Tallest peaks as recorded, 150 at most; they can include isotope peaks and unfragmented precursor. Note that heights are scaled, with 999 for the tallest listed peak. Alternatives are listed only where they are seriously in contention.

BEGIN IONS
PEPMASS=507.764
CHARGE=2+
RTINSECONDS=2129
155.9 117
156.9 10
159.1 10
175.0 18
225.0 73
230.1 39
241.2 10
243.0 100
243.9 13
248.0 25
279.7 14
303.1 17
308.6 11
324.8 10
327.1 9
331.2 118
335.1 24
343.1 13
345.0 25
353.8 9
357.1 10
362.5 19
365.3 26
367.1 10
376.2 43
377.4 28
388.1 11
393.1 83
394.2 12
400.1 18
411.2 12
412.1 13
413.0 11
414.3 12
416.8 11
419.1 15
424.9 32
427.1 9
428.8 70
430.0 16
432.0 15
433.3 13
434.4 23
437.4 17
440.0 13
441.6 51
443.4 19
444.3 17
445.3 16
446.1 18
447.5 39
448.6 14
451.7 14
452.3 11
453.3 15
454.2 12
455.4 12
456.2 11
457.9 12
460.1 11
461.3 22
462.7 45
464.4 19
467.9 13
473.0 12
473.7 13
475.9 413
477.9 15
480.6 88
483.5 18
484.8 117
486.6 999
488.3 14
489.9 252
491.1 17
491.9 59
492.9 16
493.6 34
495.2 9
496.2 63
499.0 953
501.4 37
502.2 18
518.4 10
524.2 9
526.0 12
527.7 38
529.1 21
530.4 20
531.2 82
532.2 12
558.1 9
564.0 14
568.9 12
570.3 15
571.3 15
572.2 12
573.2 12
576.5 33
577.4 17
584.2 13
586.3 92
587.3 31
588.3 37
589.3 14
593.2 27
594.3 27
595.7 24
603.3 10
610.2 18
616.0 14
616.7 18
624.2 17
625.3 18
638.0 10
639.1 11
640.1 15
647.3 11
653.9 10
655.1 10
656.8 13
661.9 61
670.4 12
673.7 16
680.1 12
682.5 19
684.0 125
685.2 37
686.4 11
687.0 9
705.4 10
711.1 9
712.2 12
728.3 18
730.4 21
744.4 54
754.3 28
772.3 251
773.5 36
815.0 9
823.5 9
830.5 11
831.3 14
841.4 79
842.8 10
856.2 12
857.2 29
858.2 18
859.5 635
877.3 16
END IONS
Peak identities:
y_1 +H: 155.9
y_2 +S: 243.0
y_6: 684.0
b_1 +(+229.16)-T: 331.2
b_4 +PGT: 586.3
b_5 +W: 772.3
b_6 +S: 859.5
y_2-H2O: 225.0
b_5-H2O: 754.3
b_6-H2O: 841.4
precursor-H2O++: 499.0
b_5 13C: 773.5
Interpretation: (+229.16)-TPGTWSH
How sure: confident
Also possible: nothing close
Modifications: a TMT 6/10/11-plex tag on the N-terminus; Elemental formula: C43[13C]4H68N11[15N]O13; Calculated monoisotopic mass: 1013.5133 Da; Share of listed intensity explained: 37%; Cleavages seen: 4 of 6; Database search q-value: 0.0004; Source protein: Aspartate aminotransferase, cytoplasmic (Got1, P05201); Protein positions: 347-353; Observed mass: 1013.513 Da; Specificity: one end was not made by the enzyme; Order not fixed by the main ion series: P2-T4

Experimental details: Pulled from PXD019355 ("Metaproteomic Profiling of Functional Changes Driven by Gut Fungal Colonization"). Sample source (organism): Mus musculus. Jejunal tissue lysed by bead-beating, trypsin digested, TMT 6-plex labelled, C18 nanoLC 120 min gradient, Orbitrap Fusion Lumos with MS2 and MS3 (SPS) acquisition. Sample details: material: jejunal tissue. The enzyme used for digestion was trypsin. Setup: Orbitrap Fusion Lumos, CID. Fragment m/z values are accurate only to about 0.5.